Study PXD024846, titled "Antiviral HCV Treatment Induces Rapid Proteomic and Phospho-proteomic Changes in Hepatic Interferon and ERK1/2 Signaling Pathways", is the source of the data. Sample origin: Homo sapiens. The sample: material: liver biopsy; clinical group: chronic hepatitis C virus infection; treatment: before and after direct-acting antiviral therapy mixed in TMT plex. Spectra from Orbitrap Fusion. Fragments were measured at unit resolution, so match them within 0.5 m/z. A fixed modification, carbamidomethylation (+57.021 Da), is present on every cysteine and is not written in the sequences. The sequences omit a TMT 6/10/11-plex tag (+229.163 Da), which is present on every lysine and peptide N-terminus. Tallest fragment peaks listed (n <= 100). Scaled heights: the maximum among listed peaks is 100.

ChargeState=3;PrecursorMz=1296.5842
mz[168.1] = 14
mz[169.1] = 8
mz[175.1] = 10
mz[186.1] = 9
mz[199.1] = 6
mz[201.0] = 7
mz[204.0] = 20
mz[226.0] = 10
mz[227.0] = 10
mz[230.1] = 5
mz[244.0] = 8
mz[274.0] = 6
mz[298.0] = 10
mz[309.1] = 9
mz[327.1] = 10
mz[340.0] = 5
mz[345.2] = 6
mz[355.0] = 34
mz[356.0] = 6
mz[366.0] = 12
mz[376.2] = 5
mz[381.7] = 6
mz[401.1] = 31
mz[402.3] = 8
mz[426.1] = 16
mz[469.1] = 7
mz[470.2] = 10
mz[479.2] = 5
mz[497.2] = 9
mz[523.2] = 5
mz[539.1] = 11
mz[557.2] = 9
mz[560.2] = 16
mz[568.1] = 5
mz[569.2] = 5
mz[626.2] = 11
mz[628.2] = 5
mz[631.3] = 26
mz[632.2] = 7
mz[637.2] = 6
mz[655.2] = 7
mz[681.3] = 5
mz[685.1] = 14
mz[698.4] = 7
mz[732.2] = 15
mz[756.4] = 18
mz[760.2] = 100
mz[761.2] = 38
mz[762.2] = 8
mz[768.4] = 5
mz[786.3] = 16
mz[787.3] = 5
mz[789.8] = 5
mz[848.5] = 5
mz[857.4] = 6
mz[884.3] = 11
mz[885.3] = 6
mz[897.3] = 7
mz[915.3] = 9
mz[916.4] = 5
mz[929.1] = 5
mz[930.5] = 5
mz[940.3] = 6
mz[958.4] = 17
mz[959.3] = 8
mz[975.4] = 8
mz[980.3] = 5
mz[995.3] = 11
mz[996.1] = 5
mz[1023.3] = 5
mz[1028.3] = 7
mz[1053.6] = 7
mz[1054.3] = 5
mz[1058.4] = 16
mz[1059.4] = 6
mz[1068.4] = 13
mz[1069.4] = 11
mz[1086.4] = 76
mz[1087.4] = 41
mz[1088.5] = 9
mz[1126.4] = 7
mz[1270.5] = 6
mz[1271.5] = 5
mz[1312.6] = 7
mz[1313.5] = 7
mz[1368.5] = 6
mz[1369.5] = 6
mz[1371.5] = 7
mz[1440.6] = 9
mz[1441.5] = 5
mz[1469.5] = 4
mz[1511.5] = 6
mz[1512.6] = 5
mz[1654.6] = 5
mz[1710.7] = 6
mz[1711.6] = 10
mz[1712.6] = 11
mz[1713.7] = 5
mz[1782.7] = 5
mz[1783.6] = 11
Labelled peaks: 175.1 [y1], 401.1 [y3], 201.0 [y3²⁺], 568.1 [y4], 655.2 [y5], 884.3 [y8], 1126.4 [y10], 1368.5 [y12], 1469.5 [y13], 1053.6 [y20²⁺], 345.2 [b1], 560.2 [b3], 631.3 [b4], 760.2 [b5], 857.4 [b6], 958.4 [b7], 1086.4 [b8], 1312.6 [b10], 1440.6 [b11], 1511.5 [b12], 756.4 [b12²⁺], 1711.6 [b14], 1782.7 [b15], 470.2 [y4-H3PO4], 557.2 [y5-H3PO4], 637.2 [y5-H2O], 786.3 [y8-H3PO4], 915.3 [y9-H3PO4], 995.3 [y9-H2O], 1270.5 [y12-H3PO4], 1371.5 [y13-H3PO4], 1710.7 [y17-H3PO4], 1068.4 [b8-H2O], 1783.6 [b33-H2O²⁺], 1058.4 [a8], 685.1 [y7-H3PO4 or y12²⁺], 402.3 [y3 M+1], 632.2 [b4 M+1], 761.2 [b5 M+1], 787.3 [y8-H3PO4 M+1], 885.3 [y8 M+1], 916.4 [y9-H3PO4 M+1], 959.3 [b7 M+1], 1087.4 [b8 M+1], 1271.5 [y12-H3PO4 M+1], 1441.5 [b11 M+1], 1512.6 [b12 M+1], 1712.6 [b14 M+1]
Best hit: DSQAEPTQPEQAAEAPAEGGPQTNQLETGASS(+79.97)PER
ID confidence: 95%
Mods: phosphorylation on S32
Source protein: Zinc finger and BTB domain-containing protein 20 (ZBTB20, Q9HC78)
Organism: Homo sapiens